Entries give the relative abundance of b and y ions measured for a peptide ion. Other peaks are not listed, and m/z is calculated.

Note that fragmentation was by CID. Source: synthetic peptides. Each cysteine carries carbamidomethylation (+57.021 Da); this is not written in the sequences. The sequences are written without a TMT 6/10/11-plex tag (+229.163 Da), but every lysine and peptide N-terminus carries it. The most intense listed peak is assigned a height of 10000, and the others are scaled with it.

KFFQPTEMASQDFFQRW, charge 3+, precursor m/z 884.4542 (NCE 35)
294.218, 200 "b1^2" | 361.198, 400 "y2" | 367.752, 800 "b2^2" | 441.286, 1899 "b3^2" | 449.714, 700 "y6^2"
489.257, 600 "y3" | 505.315, 7100 "b4^2" | 553.842, 500 "b5^2" | 587.428, 800 "b1" | 604.366, 1801 "b6^2"
636.325, 1300 "y4" | 658.298, 100 "y10^2" | 668.887, 10000 "b7^2" | 734.497, 7002 "b2" | 769.926, 7100 "b9^2"
773.343, 300 "y12^2" | 783.394, 6699 "y5" | 813.442, 2300 "b10^2" | 821.870, 1500 "y13^2" | 898.421, 1899 "y6"
934.984, 8198 "b12^2" | 1008.519, 2500 "b13^2" | 1009.624, 6001 "b4" | 1026.479, 1500 "y7" | 1082.053, 1100 "b14^2"
1113.511, 4199 "y8" | 1146.082, 700 "b15^2" | 1184.548, 3000 "y9" | 1207.724, 200 "b6" | 1224.133, 300 "b16^2"
1315.589, 2000 "y10" | 1336.767, 400 "b7" | 1444.631, 700 "y11" | 1467.807, 200 "b8" | 1538.844, 200 "b9"
1545.679, 300 "y12" | 1625.876, 300 "b10" | 1642.732, 1899 "y13" | 1753.935, 200 "b11"

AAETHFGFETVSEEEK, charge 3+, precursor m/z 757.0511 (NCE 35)
301.207, 101 "b1" | 370.200, 1212 "b5^2" | 372.244, 202 "b2" | 376.276, 1515 "y1" | 443.735, 909 "b6^2"
472.245, 1919 "b7^2" | 501.287, 1515 "b3" | 505.318, 2827 "y2" | 545.780, 2122 "b8^2" | 602.335, 909 "b4"
610.301, 5962 "b9^2" | 634.361, 3030 "y3" | 660.825, 2727 "b10^2" | 692.346, 303 "y10^2" | 710.359, 3535 "b11^2"
739.394, 2323 "b5" | 763.404, 1212 "y4" | 765.880, 101 "y11^2" | 818.396, 2020 "b13^2" | 834.409, 202 "y12^2"
850.436, 10000 "y5" | 882.918, 4041 "b14^2" | 884.933, 1212 "y13^2" | 886.462, 909 "b6" | 943.484, 202 "b7"
947.439, 2827 "b15^2" | 949.504, 2323 "y6" | 1050.552, 2222 "y7" | 1090.552, 202 "b8" | 1179.594, 606 "y8"
1219.594, 202 "b9" | 1326.663, 303 "y9" | 1383.684, 505 "y10" | 1530.753, 101 "y11"

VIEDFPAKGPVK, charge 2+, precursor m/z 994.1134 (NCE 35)
329.239, 1000 "b1" | 376.276, 1300 "y1" | 442.323, 900 "b2" | 529.360, 100 "y6^2" | 571.365, 1300 "b3"
572.397, 1100 "y3" | 577.887, 1300 "y7^2" | 629.418, 3101 "y4" | 651.421, 7100 "y8^2" | 679.908, 400 "b8^2"
686.392, 10000 "b4" | 708.934, 1000 "y9^2" | 756.945, 300 "b10^2" | 773.456, 400 "y10^2" | 806.479, 1000 "b11^2"
829.998, 1000 "y11^2" | 833.461, 2500 "b5" | 930.513, 600 "b6" | 986.676, 400 "y5" | 1001.551, 300 "b7"
1057.713, 600 "y6" | 1154.766, 5200 "y7" | 1301.835, 7002 "y8" | 1358.808, 1801 "b8" | 1415.830, 900 "b9"
1416.861, 1300 "y9" | 1545.904, 900 "y10" | 1611.951, 1000 "b11" | 1658.988, 1000 "y11"

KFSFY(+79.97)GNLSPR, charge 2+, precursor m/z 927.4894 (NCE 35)
272.172, 1700 "y2" | 322.180, 100 "y6^2" | 359.204, 1500 "y3" | 472.288, 1400 "y4" | 560.745, 800 "y9^2"
586.331, 1899 "y5" | 587.428, 10000 "b1" | 606.317, 300 "b5^2" | 634.279, 300 "y10^2" | 634.828, 300 "b6^2"
643.352, 1400 "y6" | 691.849, 800 "b7^2" | 734.497, 4700 "b2" | 748.391, 1200 "b8^2" | 791.907, 1400 "b9^2"
821.529, 1700 "b3" | 840.434, 4700 "b10^2" | 886.382, 1200 "y7" | 968.597, 1600 "b4" | 1033.450, 1801 "y8"
1120.482, 4199 "y9" | 1211.627, 1100 "b5" | 1267.551, 6802 "y10" | 1268.648, 3000 "b6" | 1382.691, 1801 "b7"
1495.775, 2300 "b8" | 1582.807, 1300 "b9" | 1679.860, 2500 "b10"

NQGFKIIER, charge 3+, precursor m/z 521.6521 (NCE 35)
175.119, 1400 "y1" | 304.162, 200 "y2" | 344.213, 500 "b1" | 417.246, 200 "y3" | 444.297, 400 "y5^2"
472.272, 400 "b2" | 517.832, 2100 "y6^2" | 529.293, 300 "b3" | 530.330, 300 "y4" | 546.342, 700 "y7^2"
573.855, 4099 "b6^2" | 610.372, 100 "y8^2" | 630.397, 500 "b7^2" | 676.362, 200 "b4" | 694.919, 10000 "b8^2"

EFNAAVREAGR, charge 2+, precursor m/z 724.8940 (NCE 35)
232.140, 100 "y2" | 303.178, 3701 "y3" | 359.213, 3000 "b1" | 415.236, 500 "y8^2" | 432.220, 1600 "y4"
472.257, 200 "y9^2" | 506.281, 1100 "b2" | 509.288, 1500 "b7^2" | 545.791, 10000 "y10^2" | 573.809, 1200 "b8^2"
588.321, 600 "y5" | 609.327, 600 "b9^2" | 620.324, 2200 "b3" | 637.838, 3301 "b10^2" | 687.390, 500 "y6"
691.361, 1899 "b4"

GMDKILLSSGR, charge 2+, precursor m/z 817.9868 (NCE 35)
287.192, 300 "b1" | 319.172, 300 "y3" | 406.204, 700 "y4" | 418.232, 400 "b2" | 502.304, 400 "b5^2"
519.289, 800 "y5" | 533.259, 5898 "b3" | 551.861, 10000 "y8^2" | 558.846, 1100 "b6^2" | 609.374, 600 "y9^2"
615.388, 1600 "b7^2" | 632.373, 900 "y6" | 658.904, 900 "b8^2" | 674.895, 300 "y10^2" | 702.420, 300 "b9^2"
730.931, 1500 "b10^2" | 745.457, 600 "y7" | 890.517, 500 "b4" | 1003.601, 700 "b5" | 1102.715, 4800 "y8"
1116.685, 800 "b6" | 1217.741, 400 "y9" | 1229.769, 900 "b7" | 1316.801, 400 "b8" | 1348.782, 200 "y10"
1403.833, 100 "b9" | 1460.855, 1400 "b10"

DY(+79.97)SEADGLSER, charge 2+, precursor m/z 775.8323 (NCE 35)
304.162, 100 "y2" | 345.197, 500 "b1" | 374.185, 200 "y7^2" | 391.194, 300 "y3" | 504.278, 100 "y4"
561.299, 9502 "y5" | 588.227, 200 "b2" | 675.259, 200 "b3" | 676.326, 500 "y6" | 747.363, 1200 "y7"
804.301, 1200 "b4" | 875.339, 800 "b5" | 876.406, 200 "y8" | 963.438, 300 "y9" | 990.365, 10000 "b6"
1047.387, 500 "b7" | 1160.471, 1000 "b8" | 1206.467, 600 "y10" | 1376.546, 400 "b10"

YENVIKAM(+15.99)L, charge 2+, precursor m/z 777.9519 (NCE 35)
522.276, 2500 "b2" | 603.368, 10000 "b6^2" | 638.887, 10000 "b7^2" | 707.432, 2500 "y4" | 712.405, 7500 "b8^2"
735.387, 2500 "b4" | 820.516, 2500 "y5" | 848.472, 2500 "b5"

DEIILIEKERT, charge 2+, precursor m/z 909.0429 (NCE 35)
276.167, 400 "y2" | 345.197, 3799 "b1" | 405.209, 200 "y3" | 446.258, 1801 "y5^2" | 474.240, 6099 "b2"
559.343, 1600 "y7^2" | 587.324, 5498 "b3" | 615.885, 500 "y8^2" | 672.427, 2300 "y9^2" | 700.408, 6899 "b4"
706.942, 1000 "b8^2" | 736.948, 6201 "y10^2" | 762.467, 5200 "y4" | 771.463, 1899 "b9^2" | 813.492, 5698 "b5"
849.514, 10000 "b10^2" | 891.510, 4399 "y5" | 926.576, 2500 "b6" | 1004.594, 3899 "y6" | 1055.619, 3101 "b7"
1117.678, 6201 "y7" | 1230.762, 4600 "y8" | 1343.846, 2600 "y9" | 1412.876, 500 "b8" | 1472.889, 2500 "y10"
1541.919, 1600 "b9"